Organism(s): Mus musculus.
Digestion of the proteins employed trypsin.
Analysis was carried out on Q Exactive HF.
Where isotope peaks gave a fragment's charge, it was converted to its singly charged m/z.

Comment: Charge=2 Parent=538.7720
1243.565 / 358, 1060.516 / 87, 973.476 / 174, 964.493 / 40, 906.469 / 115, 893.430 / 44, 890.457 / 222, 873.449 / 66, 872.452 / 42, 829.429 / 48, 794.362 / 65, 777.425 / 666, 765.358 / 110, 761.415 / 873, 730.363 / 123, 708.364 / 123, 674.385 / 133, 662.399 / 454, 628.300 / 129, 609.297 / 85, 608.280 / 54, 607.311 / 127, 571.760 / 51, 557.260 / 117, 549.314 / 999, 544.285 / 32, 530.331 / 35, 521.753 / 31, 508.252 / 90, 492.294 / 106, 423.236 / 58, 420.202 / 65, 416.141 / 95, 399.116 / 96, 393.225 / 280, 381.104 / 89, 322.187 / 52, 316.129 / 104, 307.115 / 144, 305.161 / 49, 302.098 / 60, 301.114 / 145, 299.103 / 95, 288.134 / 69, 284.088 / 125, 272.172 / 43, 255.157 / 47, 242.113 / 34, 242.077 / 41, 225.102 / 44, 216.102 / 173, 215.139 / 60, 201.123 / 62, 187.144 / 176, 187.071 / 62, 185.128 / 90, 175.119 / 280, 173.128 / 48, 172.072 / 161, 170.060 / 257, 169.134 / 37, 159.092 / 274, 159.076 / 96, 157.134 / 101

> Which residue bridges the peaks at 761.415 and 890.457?
The gap amounts to 129.042; the matching residue is glutamate (E) at residue mass 129.043.

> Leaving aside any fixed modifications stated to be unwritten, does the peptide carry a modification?
No reportable modification.

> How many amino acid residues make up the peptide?
9 residues in total.

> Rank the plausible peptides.
WESGSLLER, almost certain

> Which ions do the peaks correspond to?
175.12 (y1); 530.33 (y4); 674.39 (y6); 761.42 (y7); 890.46 (y8); 316.13 (b2); 872.45 (y8-H2O); 288.13 (a2); 159.09 (Imm-W)

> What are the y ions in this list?
y1, y4, y6, y7 and y8.

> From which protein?
Transcription elongation regulator 1 (Tcerg1, Q8CGF7), residues 933 to 941.

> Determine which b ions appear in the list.
b2.

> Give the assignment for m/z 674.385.
The peak at m/z 674.385 is assigned to y6, which represents the last 6 residues (GSLLER), charge 1+.